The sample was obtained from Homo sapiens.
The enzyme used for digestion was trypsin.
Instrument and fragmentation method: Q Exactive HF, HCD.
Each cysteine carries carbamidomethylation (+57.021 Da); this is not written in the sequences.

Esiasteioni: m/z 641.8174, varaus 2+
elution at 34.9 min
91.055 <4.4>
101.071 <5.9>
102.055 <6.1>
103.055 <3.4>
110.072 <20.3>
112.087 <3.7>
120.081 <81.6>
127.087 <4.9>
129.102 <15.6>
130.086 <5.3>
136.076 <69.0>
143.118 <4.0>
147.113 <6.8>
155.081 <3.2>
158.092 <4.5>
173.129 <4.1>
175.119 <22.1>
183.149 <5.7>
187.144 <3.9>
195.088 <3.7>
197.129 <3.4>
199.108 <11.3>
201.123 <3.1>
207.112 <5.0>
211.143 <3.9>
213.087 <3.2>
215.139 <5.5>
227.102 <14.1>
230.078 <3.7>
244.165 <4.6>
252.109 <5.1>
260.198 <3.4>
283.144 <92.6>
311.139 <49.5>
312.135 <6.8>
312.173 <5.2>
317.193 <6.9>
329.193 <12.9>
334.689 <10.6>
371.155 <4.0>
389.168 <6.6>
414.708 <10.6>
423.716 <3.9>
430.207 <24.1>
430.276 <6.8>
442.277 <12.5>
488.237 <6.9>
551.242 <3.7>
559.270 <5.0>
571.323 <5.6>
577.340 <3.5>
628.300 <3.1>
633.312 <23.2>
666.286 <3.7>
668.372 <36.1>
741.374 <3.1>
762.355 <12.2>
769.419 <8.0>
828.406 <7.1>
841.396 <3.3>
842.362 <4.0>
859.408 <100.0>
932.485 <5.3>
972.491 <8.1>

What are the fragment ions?
859.408	y7+
283.144	a2+
120.081	immonium F
136.076	immonium Y
311.139	b2+
430.207	y7++
633.312	y5+
175.119	y1+
227.102	int(PE)
762.355	y6+
199.108	int(PE-CO)
972.491	y8+
102.055	immonium E
101.071	immonium Q
183.149	int(IP-CO)
559.270	y4-NH3+
158.092	y1-NH3+
211.143	int(IP)
112.087	immonium R-NH3
841.396	y7-H2O+

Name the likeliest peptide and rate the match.
FYIPEGCIQR
Reliability: near certain, 99%